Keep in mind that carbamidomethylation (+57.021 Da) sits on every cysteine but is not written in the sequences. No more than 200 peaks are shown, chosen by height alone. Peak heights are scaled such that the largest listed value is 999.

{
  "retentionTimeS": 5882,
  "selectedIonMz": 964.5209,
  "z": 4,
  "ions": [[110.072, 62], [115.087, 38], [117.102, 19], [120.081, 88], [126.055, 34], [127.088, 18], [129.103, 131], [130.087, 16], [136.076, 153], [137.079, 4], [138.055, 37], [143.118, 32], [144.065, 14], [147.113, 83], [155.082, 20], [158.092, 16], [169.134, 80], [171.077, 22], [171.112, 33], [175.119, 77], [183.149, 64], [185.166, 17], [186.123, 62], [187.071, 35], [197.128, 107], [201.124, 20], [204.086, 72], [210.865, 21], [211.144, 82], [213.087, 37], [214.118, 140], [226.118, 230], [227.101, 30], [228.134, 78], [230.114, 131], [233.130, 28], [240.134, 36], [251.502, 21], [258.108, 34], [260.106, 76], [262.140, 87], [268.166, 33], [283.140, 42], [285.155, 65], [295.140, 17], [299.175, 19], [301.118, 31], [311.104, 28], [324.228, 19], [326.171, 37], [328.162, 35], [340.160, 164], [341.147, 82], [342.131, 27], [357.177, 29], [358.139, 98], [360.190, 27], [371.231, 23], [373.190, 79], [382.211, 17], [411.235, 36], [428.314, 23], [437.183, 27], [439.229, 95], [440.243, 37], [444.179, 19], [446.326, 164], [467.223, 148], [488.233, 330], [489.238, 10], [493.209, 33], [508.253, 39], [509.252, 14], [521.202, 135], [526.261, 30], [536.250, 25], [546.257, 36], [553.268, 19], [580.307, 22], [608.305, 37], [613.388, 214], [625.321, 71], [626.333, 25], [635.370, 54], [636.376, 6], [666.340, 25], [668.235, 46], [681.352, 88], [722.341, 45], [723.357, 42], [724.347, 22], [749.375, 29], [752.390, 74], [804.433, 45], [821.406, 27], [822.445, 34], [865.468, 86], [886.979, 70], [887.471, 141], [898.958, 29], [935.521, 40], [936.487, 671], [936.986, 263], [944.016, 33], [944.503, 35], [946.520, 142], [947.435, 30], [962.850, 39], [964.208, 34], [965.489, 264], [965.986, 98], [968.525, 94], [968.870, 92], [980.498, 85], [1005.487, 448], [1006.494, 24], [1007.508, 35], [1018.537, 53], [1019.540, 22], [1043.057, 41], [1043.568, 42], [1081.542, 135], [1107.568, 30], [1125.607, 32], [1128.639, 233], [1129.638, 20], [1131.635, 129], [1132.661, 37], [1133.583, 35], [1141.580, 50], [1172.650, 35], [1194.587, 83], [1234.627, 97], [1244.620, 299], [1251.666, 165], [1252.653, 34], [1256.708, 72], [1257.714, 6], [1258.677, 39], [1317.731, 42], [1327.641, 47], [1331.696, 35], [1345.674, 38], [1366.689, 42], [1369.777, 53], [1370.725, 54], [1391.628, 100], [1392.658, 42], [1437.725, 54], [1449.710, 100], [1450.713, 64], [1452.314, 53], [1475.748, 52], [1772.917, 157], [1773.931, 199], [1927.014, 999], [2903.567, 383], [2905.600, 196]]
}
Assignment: (+43.01)-GLNPQNVSVPVIGGHSGVTIIPLISQTKPSVSFPEDK
P(correct): 35%
Alternative assignments: anything else (65%)
Measured neutral mass: 3854.054 Da
Interpreted peaks: 147.11 is y1, 262.14 is y2, 488.23 is y4, 722.34 is y6, 821.41 is y7, 1005.49 is y9, 1133.58 is y10, 1234.63 is y11, 1449.71 is y13, 1772.92 is y16, 886.98 is y16(2+), 1128.64 is y21(2+), 865.47 is y25(3+), 2903.57 is y28, 1452.31 is y28(2+), 968.53 is y28(3+), 214.12 is b2, 328.16 is b3, 553.27 is b5, 129.10 is y1-H2O, 130.09 is y1-NH3, 1345.67 is y12-NH3, 536.25 is b5-NH3, 186.12 is a2, 228.13 is internal-IGG, 324.23 is internal-IIP, 340.16 is internal-NPQ, 342.13 is internal-PED, 371.23 is internal-GVTI, 439.23 is internal-PQNV, 526.26 is internal-PQNVS, 110.07 is immonium H, 120.08 is immonium F, 489.24 is y4+i, 1006.49 is y9+i, 1450.71 is y13+i, 1773.93 is y16+i

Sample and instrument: The origin of the sample is Apis mellifera. The peptides come from proteins digested with trypsin. For these measurements the instrument was Q Exactive.